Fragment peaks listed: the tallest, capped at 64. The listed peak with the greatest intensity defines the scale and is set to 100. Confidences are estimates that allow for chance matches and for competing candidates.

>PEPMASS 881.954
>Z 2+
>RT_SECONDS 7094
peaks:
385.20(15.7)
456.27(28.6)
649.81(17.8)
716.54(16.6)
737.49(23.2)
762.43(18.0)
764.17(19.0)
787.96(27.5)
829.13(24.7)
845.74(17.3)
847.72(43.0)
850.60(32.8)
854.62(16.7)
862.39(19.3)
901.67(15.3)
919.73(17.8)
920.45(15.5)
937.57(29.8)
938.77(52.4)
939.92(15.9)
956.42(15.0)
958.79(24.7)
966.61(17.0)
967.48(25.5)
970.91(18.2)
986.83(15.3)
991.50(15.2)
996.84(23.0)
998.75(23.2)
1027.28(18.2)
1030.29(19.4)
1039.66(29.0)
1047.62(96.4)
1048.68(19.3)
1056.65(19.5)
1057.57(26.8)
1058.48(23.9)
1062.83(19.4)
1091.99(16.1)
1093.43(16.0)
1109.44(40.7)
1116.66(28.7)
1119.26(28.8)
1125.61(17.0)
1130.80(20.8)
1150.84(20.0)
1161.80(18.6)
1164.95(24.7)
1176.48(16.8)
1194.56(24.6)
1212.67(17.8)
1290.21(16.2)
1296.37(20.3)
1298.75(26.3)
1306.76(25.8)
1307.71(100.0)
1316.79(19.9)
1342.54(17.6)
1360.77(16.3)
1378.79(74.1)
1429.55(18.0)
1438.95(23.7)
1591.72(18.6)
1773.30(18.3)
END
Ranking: {"DQVNTFDNIFIAPVGI": "highly likely"}
Molecular formula: C81H123N19O25 | Intensity explained: 27% | Bonds covered: 5 of 15 | Organism: Homo sapiens | Precursor neutral mass: 1761.893 Da | Peptide ends: one end was not made by the enzyme | Residues the ladder does not order: D1-N4, T5-I9, P13-I16
Fragment annotation:
ion	m/z
y4	385.20
y5	456.27
y7	716.54
b9	1047.62
b9 iso1	1048.68
b10-H2O	1176.48
b10	1194.56
y12	1306.76
b11	1307.71
b12-H2O	1360.77
b12	1378.79

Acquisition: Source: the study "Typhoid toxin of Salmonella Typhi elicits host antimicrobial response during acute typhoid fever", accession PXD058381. Sample source (organism): Homo sapiens. Experimental condition: material: blood plasma, immunodepleted of 14 abundant proteins. enzyme=trypsin. Which instrument and fragmentation? LTQ Orbitrap Elite and CID. Expect fragment mass errors of up to 0.5 m/z.